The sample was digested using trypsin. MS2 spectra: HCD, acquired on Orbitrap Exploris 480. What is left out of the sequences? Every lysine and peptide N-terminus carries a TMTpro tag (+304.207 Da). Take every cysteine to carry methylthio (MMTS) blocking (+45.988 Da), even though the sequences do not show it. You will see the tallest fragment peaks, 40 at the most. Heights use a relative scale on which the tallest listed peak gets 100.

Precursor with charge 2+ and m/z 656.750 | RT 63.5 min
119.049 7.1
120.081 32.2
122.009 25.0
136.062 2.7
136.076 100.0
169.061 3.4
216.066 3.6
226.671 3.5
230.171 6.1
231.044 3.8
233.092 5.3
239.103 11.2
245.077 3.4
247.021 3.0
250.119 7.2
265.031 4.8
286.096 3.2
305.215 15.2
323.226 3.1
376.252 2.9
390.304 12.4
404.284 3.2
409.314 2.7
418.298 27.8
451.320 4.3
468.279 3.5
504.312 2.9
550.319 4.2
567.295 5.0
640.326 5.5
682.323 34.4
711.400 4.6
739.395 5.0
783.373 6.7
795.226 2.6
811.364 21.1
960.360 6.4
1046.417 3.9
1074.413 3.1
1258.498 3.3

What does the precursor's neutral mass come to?
M = (m/z − 1.00728) × 2 = 1311.485 Da.

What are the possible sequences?
ICDECNYG
P(correct): 98%
Not ruled out: none

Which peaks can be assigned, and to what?
136.076 immonium Y, 239.103 y2, 245.077 DE internal, 265.031 CD internal, 305.215 cleaved tag, 390.304 a1, 418.298 b1, 567.295 b2, 682.323 b3, 783.373 a4, 811.364 b4, 960.360 b5, 1074.413 b6

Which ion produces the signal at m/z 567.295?
It is b2 at m/z 567.295: the first 2 residues (IC), charge 1+.

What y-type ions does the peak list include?
y2.

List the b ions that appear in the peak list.
b1, b2, b3, b4, b5 and b6.

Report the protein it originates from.
PHD finger-like domain-containing protein 5A (PHF5A, Q7RTV0), residues 45 to 52.